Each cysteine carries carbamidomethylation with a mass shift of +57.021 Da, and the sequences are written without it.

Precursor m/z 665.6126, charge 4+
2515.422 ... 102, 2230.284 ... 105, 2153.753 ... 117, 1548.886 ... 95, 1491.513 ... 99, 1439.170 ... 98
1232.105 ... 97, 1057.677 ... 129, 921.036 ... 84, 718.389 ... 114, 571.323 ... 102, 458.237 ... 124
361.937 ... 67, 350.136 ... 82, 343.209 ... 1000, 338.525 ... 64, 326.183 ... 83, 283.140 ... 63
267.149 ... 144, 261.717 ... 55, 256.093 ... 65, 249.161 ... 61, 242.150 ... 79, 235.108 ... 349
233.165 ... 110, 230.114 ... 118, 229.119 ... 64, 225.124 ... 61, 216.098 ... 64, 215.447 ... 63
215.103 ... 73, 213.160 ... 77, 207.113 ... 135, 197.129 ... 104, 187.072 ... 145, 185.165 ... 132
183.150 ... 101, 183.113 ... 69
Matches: {"LPVLLSHAIIYADSSVDFFLDPAR": 0.60, "something else": 0.40}
Measured neutral mass: 2658.421 Da
Peaks accounted for: {"343.209": "y3+", "458.237": "y4+", "571.323": "y5+", "718.389": "y6+", "1057.677": "b10+", "326.183": "y3-NH3+", "183.150": "a2+", "350.136": "int(YAD)"}

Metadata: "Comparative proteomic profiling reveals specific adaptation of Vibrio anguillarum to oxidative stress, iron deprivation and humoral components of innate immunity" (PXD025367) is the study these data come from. The sample derives from Vibrio anguillarum. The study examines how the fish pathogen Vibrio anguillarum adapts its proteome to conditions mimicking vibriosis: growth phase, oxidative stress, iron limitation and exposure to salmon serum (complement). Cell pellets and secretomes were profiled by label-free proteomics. The sample was digested using trypsin. Mass spectrometer: Q Exactive. Fragmentation method: HCD.